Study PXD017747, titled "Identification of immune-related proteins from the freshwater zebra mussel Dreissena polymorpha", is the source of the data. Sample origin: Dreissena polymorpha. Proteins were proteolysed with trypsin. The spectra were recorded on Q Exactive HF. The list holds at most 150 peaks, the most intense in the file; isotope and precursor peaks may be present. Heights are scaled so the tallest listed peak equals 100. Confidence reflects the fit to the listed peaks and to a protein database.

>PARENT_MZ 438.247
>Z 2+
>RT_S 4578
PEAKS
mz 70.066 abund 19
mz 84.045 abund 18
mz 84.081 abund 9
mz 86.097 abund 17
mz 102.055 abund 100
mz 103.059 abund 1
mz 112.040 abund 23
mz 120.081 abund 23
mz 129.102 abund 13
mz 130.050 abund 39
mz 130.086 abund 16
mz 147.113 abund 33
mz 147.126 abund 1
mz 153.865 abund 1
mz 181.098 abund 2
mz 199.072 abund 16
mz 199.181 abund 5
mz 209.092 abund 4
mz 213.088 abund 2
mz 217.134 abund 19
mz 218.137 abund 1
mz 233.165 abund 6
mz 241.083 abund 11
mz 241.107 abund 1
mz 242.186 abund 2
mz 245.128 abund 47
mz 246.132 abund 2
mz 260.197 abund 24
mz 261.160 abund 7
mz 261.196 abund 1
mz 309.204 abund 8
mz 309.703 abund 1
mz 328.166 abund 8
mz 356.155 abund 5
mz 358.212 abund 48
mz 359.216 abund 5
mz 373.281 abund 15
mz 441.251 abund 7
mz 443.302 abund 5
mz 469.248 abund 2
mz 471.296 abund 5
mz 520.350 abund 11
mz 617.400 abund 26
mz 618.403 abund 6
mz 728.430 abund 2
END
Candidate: (+42.01)-SEPFLIK - 99%
Modified residues: acetylation on the N-terminus
Molecular formula: C42H66N8O12
Theoretical neutral mass: 874.4800 Da
Matched intensity: 86%
Ions assigned:
- 70.07: immonium P
- 84.05: immonium E-H2O
- 84.08: immonium K-NH3
- 86.10: immonium L/I
- 102.06: a1
- 103.06: a1 M+1
- 120.08: immonium F
- 129.10: y1-H2O
- 130.05: b1
- 130.09: y1-NH3
- 147.11: y1
- 217.13: int(PF-CO)
- 218.14: int(PF-CO) M+1
- 233.17: int(FL-CO)
- 241.08: b2-H2O
- 242.19: y2-H2O
- 245.13: int(PF)
- 246.13: int(PF) M+1
- 260.20: y2
- 261.16: int(FL)
- 309.20: y5++
- 309.70: y5++ M+1
- 358.21: int(PFL)
- 359.22: int(PFL) M+1
- 373.28: y3
- 471.30: int(PFLI)
- 520.35: y4
- 617.40: y5
- 618.40: y5 M+1
- 728.43: y6-H2O